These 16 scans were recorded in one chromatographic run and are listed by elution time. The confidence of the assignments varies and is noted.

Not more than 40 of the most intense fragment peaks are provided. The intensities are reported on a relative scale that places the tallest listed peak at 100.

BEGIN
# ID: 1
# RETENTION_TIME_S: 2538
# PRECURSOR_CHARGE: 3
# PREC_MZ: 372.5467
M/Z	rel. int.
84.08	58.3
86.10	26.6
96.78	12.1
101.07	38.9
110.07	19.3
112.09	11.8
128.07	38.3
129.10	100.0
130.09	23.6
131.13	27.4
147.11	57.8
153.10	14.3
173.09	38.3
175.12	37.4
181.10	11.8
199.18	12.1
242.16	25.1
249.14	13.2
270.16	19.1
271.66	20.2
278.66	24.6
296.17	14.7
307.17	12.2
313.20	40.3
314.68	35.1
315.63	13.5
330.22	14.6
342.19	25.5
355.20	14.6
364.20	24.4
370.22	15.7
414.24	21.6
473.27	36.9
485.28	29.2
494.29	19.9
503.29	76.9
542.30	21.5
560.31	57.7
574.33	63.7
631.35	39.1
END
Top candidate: APVSGAAMGLIK at M+1
Probability: 0.15
Not ruled out: (cam)-SAAVRASLQR (0.10); none of these (0.75)
Another sequence also explains some of the peaks.
Fragment assignments (first sequence):
ion	m/z
y1-H2O	129.10
immonium K-NH3	84.08
y1	147.11
immonium L/I	86.10
y1-NH3	130.09
b4	355.20

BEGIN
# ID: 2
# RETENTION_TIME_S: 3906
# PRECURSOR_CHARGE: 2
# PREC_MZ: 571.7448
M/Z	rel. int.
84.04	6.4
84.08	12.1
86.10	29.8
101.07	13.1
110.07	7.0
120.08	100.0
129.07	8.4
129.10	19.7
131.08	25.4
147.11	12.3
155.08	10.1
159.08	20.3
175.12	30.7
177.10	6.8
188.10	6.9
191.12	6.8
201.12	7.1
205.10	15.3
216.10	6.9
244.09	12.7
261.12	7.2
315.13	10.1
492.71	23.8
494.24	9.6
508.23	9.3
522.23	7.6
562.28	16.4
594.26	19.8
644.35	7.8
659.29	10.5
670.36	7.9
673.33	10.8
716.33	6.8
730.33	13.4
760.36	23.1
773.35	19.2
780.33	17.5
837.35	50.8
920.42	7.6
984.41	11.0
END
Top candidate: SAFGGESM(ox)ANR
Probability: 0.99
Not ruled out: none in contention
Mods: oxidation on M8 | Order taken from the database: S1-A2, G5-E6, S7-N10
Fragment assignments:
ion	m/z
immonium F	120.08
y8	837.35
y1	175.12
a2	131.08
y9²⁺	492.71
b2	159.08
y5	594.26
y8-CH4SO	773.35
y7	780.33
internal FG	205.10
internal GGE	244.09
y9	984.41
y9-CH4SO	920.42
internal FG-CO	177.10
y7-CH4SO	716.33
immonium E-H2O	84.04

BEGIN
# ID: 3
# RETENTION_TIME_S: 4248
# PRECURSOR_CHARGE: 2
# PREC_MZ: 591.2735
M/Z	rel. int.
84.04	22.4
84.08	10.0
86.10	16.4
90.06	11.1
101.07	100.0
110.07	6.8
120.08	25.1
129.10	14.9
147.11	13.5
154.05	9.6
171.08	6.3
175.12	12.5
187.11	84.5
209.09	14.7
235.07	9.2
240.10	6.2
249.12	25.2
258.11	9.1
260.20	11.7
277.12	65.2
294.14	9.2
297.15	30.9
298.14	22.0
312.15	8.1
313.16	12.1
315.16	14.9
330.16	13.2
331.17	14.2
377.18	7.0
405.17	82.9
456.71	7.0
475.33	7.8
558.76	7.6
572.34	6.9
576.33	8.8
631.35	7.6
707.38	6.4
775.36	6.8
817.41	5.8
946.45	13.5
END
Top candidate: SM(ox)EDASALGQR at M+1
Probability: 0.50
Not ruled out: none of these (0.50)
Fragment assignments:
ion	m/z
immonium Q	101.07
immonium E-H2O	84.04
immonium L/I	86.10
y9	946.45
y1	175.12
b2	235.07
y6	631.35
b2-CH4SO	171.08
y8	817.41

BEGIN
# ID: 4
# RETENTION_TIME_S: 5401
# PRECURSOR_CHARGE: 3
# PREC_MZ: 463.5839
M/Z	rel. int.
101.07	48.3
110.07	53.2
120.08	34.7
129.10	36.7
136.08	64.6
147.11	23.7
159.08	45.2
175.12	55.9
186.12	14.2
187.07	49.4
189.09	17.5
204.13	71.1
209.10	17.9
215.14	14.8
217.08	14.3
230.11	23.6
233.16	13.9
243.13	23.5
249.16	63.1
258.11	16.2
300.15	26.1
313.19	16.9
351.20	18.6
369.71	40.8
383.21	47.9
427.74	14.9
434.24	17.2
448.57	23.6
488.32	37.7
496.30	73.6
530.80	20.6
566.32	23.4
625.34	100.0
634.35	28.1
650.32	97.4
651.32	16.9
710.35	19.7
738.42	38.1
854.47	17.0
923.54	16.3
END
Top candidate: (cam)-AEAHNAIHSLIR
Probability: 0.50
Not ruled out: AE(cam)AHNAIHSLIR (0.20); none of these (0.30)
The peaks do not settle the modification site.
Fragment assignments (first sequence):
ion	m/z
y1	175.12
immonium H	110.07
a1	101.07
y4	488.32
a2	230.11
y10²⁺	566.32
y9²⁺	530.80
y5²⁺	313.19
y8	923.54
b2	258.11

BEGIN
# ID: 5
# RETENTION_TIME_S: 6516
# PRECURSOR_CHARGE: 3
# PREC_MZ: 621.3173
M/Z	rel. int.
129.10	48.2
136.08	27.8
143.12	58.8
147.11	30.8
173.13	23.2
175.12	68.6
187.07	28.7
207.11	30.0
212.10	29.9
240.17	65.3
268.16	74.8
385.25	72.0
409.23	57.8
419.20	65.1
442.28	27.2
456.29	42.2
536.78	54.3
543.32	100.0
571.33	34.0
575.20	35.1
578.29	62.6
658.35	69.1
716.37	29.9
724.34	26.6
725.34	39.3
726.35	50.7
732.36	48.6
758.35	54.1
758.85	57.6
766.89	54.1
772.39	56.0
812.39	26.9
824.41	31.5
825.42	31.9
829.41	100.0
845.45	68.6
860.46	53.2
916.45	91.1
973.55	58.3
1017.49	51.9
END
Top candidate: (cam)-FSSKAPGITSGNDSAPLR
Probability: 0.55
Not ruled out: FSSK(cam)APGITSGNDSAPLR (0.15); none of these (0.30)
The peaks do not settle the modification site.
Fragment assignments (first sequence):
ion	m/z
y5	543.32
y8	829.41
y9	916.45
internal PGI	268.16
y3	385.25
y6	658.35
y1	175.12
b8	845.45
b5	578.29
y7	772.39
y10	1017.49
b7	732.36
y4	456.29
y8-NH3	812.39

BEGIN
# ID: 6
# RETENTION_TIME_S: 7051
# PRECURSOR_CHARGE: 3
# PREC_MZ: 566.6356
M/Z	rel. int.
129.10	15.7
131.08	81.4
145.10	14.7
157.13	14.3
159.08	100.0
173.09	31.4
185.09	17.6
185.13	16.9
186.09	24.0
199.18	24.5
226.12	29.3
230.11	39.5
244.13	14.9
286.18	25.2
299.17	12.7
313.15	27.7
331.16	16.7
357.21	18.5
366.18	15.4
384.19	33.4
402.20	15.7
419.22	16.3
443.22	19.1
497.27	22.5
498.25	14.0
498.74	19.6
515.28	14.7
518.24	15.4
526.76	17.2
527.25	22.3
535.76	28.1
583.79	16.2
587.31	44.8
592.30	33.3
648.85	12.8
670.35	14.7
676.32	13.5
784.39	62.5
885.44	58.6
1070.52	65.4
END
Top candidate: SAATALIGQTNT(-h2o)PASGGAK
Probability: 0.90
Not ruled out: none in contention
Mods: dehydration on T12 | Order taken from the database: S1-A2, G8-Q9, P13-A14, S15-K19
Fragment assignments:
ion	m/z
b2	159.08
a2	131.08
y12	1070.52
y9	784.39
y10	885.44
y7	587.31
b3	230.11
b5-H2O	384.19
y13²⁺	592.30
internal AT	173.09
internal AAT-H2O	226.12
y12²⁺	535.76
b4-H2O	313.15
internal TAL	286.18
internal GQ	186.09
b6-H2O	497.27
y12-NH3²⁺	527.25
y11-NH3²⁺	498.74
y10²⁺	443.22
internal ATAL	357.21
y12-H2O²⁺	526.76
internal AL	185.13
b4	331.16
y5	419.22
y13-NH3²⁺	583.79
b5	402.20
y1-H2O	129.10
internal NT(-h2o)PA	366.18
internal AAT	244.13
internal AT-CO	145.10
b6	515.28
y8	670.35
internal AL-CO	157.13
y11-H2O²⁺	498.25
y14²⁺	648.85
internal IGQ	299.17

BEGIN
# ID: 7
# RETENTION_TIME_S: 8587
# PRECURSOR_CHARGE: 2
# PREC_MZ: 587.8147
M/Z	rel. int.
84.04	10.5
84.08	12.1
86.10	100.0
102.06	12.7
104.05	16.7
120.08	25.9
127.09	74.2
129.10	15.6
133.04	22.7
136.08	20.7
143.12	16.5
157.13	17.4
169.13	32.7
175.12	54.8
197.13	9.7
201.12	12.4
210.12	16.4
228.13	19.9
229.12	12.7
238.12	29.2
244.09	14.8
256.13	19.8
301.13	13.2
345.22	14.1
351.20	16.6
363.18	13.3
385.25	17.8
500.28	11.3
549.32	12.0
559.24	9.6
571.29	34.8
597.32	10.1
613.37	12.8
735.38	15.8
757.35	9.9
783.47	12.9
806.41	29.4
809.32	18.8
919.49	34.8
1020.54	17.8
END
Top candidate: SSSEGLIDPLR at M+1
Probability: 0.90
Not ruled out: none in contention
Mods: none | Order taken from the database: S1-E4, G5-L6, P9-L10
Fragment assignments:
ion	m/z
immonium L/I	86.10
y1	175.12
y3	385.25
b3-H2O	244.09
y7	783.47
y5	613.37
immonium E	102.06
y4	500.28
immonium E-H2O	84.04

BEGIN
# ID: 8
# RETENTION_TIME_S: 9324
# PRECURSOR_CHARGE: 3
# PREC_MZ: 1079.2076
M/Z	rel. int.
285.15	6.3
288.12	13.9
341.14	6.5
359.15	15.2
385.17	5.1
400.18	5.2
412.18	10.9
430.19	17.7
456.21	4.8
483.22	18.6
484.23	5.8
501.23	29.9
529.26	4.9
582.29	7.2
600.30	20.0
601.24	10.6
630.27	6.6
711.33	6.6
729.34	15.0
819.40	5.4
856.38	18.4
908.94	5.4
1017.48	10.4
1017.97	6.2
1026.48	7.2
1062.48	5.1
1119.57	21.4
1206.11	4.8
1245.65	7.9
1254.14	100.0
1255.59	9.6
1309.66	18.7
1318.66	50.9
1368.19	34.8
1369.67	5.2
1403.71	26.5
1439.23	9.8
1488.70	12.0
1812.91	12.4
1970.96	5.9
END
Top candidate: TDAAAAVEPTAPAVSAPVKPTVSFTPASPSSSSH
Probability: 0.90
Not ruled out: none in contention
Mods: none | Order taken from the database: T1-A3, P9-A11, P12-V14, S15-A16, P17-K19, P20-T25, P26-H34
Fragment assignments:
ion	m/z
y26²⁺	1254.14
y27²⁺	1318.66
y28²⁺	1368.19
b6	501.23
y29²⁺	1403.71
y23²⁺	1119.57
b7	600.30
b28-NH3²⁺	1309.66
b6-H2O	483.22
y9	856.38
b5	430.19
b4	359.15
b8	729.34
b3	288.12
y18	1812.91
y15	1488.70
b5-H2O	412.18
y30²⁺	1439.23
b7-H2O	582.29
b8-H2O	711.33
b4-H2O	341.14
internal AAAA	285.15
y20	1970.96

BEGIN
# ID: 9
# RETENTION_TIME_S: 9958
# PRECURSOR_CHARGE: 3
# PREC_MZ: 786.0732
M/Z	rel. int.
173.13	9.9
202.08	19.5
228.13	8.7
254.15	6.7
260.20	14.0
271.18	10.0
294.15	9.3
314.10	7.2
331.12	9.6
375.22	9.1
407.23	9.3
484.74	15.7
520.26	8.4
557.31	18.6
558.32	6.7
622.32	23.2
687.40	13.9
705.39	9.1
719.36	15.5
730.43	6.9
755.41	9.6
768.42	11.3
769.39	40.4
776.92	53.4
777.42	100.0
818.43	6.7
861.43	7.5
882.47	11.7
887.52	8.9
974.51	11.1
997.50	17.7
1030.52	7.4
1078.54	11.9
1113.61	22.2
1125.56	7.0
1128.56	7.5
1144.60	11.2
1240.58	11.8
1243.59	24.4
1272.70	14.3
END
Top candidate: LIRDE(cam)ASGSAADPESIGIELAGK
Probability: 0.10
Not ruled out: LIRD(cam)EASGSAADPESIGIELAGK (0.10); (cam)-LIRDEASGSAADPESIGIELAGK (0.05); none of these (0.75)
The peaks do not settle the modification site.
Fragment assignments (first sequence):
ion	m/z
b12	1243.59
y11	1113.61
y11²⁺	557.31
b9-H2O²⁺	484.74
y7	687.40
y9	887.52
b10-H2O²⁺	520.26
b11	1128.56

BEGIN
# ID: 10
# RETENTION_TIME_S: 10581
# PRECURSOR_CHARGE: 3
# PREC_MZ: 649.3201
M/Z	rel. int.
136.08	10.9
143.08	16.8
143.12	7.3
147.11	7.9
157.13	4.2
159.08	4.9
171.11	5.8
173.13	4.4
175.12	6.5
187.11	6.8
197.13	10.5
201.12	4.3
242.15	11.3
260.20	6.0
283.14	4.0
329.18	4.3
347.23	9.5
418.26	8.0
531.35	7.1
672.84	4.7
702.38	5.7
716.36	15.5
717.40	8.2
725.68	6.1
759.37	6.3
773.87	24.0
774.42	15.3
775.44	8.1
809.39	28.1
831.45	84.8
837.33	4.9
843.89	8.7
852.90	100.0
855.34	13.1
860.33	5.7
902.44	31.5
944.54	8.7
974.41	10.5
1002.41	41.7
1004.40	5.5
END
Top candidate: no peptide assigned

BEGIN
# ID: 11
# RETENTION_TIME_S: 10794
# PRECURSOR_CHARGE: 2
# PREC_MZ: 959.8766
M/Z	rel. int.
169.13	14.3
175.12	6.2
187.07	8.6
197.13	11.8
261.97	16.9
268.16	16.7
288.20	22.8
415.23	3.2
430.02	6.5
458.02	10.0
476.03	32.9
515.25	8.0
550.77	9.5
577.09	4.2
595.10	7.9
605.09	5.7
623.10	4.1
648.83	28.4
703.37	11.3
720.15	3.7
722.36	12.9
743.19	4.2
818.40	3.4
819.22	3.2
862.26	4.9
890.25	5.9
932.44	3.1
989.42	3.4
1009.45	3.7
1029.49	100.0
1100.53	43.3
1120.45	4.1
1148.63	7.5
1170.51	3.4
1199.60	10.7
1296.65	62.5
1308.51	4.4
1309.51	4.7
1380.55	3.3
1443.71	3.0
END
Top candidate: TADSYAGMMTSSFNM(ox)MR at M+2
Probability: 0.20
Not ruled out: TADSYAGMMTSSFNMM(ox)R at M+2 (0.20); TADSYAGMMTSSFN(deam)M(ox)MR at M+1 (0.05); none of these (0.55)
Fragment assignments (first sequence):
ion	m/z
y1	175.12
y11+i	1309.51
y11	1308.51
y9	1120.45
y8	989.42

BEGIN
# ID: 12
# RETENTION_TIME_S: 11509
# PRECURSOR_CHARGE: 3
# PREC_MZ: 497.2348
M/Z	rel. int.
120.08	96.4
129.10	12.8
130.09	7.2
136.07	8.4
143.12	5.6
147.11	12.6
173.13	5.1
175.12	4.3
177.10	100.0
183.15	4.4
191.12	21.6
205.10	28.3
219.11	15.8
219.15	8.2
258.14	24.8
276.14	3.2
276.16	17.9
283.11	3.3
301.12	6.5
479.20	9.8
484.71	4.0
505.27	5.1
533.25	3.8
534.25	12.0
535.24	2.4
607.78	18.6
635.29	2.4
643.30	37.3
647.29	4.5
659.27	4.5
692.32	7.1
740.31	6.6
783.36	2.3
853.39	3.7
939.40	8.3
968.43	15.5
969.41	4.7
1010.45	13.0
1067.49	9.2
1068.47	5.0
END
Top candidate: GFAFVDLANAADEK with a sodium ion in place of a proton (+21.982 Da); the site is not settled
Probability: 0.90
Not ruled out: none in contention
Fragment assignments:
ion	m/z
a2	177.10
immonium F	120.08
y12²⁺	643.30
b2	205.10
y2-H2O	258.14
internal FA-CO	191.12
y11²⁺	607.78
y2	276.16
internal FA	219.11
y9	968.43
b10-H2O	1010.45
y1-H2O	129.10
y1	147.11
y10²⁺	534.25
y10	1067.49
y1-NH3	130.09
y6	647.29
b6	659.27
y9²⁺	484.71
y5	533.25
b3	276.14

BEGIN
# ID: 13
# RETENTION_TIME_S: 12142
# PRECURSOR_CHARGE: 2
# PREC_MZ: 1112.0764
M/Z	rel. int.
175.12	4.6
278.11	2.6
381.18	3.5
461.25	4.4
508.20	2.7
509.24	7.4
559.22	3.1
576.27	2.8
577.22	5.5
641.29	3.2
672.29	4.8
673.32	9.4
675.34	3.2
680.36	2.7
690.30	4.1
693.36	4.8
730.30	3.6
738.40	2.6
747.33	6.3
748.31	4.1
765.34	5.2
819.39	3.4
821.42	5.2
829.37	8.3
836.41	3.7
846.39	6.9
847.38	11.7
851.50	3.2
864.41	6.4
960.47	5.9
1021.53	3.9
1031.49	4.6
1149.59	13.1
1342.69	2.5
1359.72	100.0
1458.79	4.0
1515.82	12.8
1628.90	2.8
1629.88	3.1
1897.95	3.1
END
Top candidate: ETYNSLGVPIGATVQAIQAM(diox)K
Probability: 0.90
Not ruled out: none in contention
Mods: dioxidation on M20 | Order taken from the database: E1-N4, P9-I10, G11-A12, T13-V14, A16-I17, A19-K21
Fragment assignments:
ion	m/z
y13	1359.72
y11	1149.59
y15	1515.82
b8-NH3	847.38
y4	509.24
b8-H2O	846.39
b8	864.41
b7-H2O	747.33
b5-H2O	577.22
y7	821.42
b7	765.34
y6	693.36
b6-H2O	690.30
b7-NH3	748.31
y14	1458.79
y9	1021.53
a8	836.41
y3	381.18
y16	1628.90
y13²⁺	680.36
b4	508.20
internal YN	278.11
y13-NH3	1342.69

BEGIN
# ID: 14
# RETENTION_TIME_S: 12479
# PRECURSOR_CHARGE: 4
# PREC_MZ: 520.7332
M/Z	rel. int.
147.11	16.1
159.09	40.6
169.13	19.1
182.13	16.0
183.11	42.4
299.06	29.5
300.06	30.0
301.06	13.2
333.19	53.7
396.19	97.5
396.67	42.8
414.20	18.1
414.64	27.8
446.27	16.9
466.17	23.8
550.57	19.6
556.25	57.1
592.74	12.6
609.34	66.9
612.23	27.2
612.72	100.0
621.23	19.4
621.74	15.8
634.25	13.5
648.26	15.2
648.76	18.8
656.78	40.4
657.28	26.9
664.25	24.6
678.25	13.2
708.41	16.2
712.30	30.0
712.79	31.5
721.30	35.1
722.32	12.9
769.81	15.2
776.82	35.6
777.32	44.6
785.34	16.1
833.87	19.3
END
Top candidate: QVADPQESAYNMVYLWK with a calcium ion in place of two protons (+37.947 Da) (unlocalised)
Probability: 0.90
Not ruled out: none in contention
Fragment assignments:
ion	m/z
b4-H2O	396.19
y4	609.34
y2	333.19
y12-NH3²⁺+i	777.32
immonium W	159.09
y12-NH3²⁺	776.82
y11²⁺	721.30
y11-NH3²⁺	712.79
y11-H2O²⁺	712.30
y13²⁺	833.87
b4	414.20
y3	446.27
y5	708.41
y12²⁺	785.34
y1	147.11

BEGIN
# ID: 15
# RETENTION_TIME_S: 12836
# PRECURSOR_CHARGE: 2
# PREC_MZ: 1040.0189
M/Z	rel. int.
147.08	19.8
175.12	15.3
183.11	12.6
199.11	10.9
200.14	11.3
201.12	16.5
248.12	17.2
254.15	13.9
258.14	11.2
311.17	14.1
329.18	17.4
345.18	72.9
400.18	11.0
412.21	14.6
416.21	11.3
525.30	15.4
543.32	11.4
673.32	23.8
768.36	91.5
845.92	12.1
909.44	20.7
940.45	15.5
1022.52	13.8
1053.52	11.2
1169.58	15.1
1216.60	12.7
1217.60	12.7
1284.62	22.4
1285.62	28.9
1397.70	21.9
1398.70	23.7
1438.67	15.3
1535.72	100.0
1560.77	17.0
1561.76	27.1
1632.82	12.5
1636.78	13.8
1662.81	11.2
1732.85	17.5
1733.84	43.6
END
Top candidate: SIGALTPPAMSDQFC(cam)ELIK at M+1
Probability: 0.90
Not ruled out: none in contention
Mods: carbamidomethylation on C15 | Order taken from the database: S1-I2, P8-K19
Fragment assignments:
ion	m/z
y13	1535.72
y13²⁺	768.36
b4	329.18
b2	201.12
b6-H2O	525.30
y12	1438.67
b4-H2O	311.17
y14	1636.78
b2-H2O	183.11
b6	543.32
b3	258.14
internal TP	199.11

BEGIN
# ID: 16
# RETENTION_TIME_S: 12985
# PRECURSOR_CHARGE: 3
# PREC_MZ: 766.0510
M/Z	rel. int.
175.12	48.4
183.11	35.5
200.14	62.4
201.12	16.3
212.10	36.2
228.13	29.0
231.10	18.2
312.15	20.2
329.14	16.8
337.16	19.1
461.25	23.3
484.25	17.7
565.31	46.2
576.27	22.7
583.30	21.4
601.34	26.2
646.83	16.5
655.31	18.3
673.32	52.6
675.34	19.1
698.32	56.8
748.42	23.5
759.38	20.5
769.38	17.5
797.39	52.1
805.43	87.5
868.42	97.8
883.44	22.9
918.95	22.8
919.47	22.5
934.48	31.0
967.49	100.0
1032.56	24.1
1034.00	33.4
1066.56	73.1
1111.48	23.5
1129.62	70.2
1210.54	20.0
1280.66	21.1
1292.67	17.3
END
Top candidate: GSMIQ(deam)IGDTVYPNLGFNALQR at M+1
Probability: 0.75
Not ruled out: GSMIQIGDTVYPNLGFNALQR at M+2 (0.15)
The extra dalton could be deamidation or an isotope peak.
Fragment assignments (first sequence):
ion	m/z
y7	805.43
y10	1129.62
y1	175.12
y10²⁺	565.31
y5	601.34
y9	1032.56
y6	748.42
y11	1292.67
y11²⁺	646.83
Another precursor seems to contribute: QVTEADLDAADVVVAVDEAAHR (3+, m/z 765.38): b2 228.13, y6 698.32, y7 797.39, y8 868.42, y9 967.49, y10 1066.56, y12 1280.66

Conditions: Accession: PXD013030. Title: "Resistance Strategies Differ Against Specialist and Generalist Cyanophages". Proteolysis: trypsin. Peptides were fragmented with HCD and the spectra were recorded on Q Exactive.